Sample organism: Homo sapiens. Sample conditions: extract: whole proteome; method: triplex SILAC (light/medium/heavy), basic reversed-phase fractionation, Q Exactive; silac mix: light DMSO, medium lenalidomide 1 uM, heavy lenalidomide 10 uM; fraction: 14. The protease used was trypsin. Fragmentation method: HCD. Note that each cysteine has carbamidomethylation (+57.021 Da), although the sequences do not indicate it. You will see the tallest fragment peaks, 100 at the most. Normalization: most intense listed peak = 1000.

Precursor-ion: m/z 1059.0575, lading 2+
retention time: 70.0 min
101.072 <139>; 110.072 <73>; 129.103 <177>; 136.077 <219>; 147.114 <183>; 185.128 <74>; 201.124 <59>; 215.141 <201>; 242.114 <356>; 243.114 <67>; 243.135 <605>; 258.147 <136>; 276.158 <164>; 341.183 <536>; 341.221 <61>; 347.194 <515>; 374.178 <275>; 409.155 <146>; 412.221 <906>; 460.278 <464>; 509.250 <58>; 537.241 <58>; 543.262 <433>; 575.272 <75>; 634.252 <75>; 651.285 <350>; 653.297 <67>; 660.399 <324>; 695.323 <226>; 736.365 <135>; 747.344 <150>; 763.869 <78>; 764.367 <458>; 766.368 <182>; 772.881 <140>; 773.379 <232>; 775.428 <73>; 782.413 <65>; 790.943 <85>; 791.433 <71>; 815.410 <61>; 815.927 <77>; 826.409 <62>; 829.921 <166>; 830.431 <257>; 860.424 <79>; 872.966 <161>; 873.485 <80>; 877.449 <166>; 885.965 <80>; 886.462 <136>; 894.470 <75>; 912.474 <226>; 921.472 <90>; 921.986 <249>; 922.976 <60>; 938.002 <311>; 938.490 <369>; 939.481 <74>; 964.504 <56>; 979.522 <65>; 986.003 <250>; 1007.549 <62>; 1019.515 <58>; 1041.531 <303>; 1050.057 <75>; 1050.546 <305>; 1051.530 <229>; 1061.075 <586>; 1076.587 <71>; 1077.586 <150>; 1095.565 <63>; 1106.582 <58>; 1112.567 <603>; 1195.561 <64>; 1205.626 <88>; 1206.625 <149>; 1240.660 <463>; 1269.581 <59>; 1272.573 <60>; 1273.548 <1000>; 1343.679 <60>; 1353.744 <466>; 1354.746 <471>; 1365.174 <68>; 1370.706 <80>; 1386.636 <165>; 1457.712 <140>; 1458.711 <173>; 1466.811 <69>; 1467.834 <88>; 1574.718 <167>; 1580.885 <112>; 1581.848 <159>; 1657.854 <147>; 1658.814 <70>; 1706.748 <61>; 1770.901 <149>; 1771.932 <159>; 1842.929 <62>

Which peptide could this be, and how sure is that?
{"LEMYNILKAEHDSILAEK": 0.99}

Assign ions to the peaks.
243.135 (b2) | 1112.567 (y10) | 347.194 (y3) | 1354.746 (y12 13C) | 1353.744 (y12) | 460.278 (y4) | 1240.660 (y11) | 764.367 (b6) | 651.285 (b5) | 660.399 (y6) | 938.002 (y16++) | 1050.546 (parent-NH3++) | 1041.531 (y9) | 374.178 (b3) | 986.003 (b17++) | 773.379 (b13++ 13C) | 912.474 (y8) | 136.077 (immonium Y) | 215.141 (a2) | 147.114 (y1) | 129.103 (y1-H2O) | 1458.711 (b12 13C) | 877.449 (b7) | 276.158 (y2) | 747.344 (b6-NH3) | 1770.901 (b15) | 1657.854 (b14) | 409.155 (int MYN) | 1457.712 (b12) | 772.881 (b13++) | 258.147 (y2-H2O) | 886.462 (b15++ 13C) | 1580.885 (y14) | 921.472 (b16++) | 1205.626 (b10) | 790.943 (y14++) | 885.965 (b15++) | 860.424 (b7-NH3) | 763.869 (b13-H2O++) | 634.252 (b5-NH3) | 894.470 (y8-H2O) | 1050.057 (parent-H2O++) | 185.128 (int LA) | 775.428 (y7) | 110.072 (immonium H) | 1076.587 (b9) | 1466.811 (y13) | 782.413 (y14-NH3++) | 341.221 (int NIL) | 201.124 (int SI) | 537.241 (b4)

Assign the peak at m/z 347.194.
Ion y3 is the peak at m/z 347.194: the last 3 residues (AEK), charge 1+.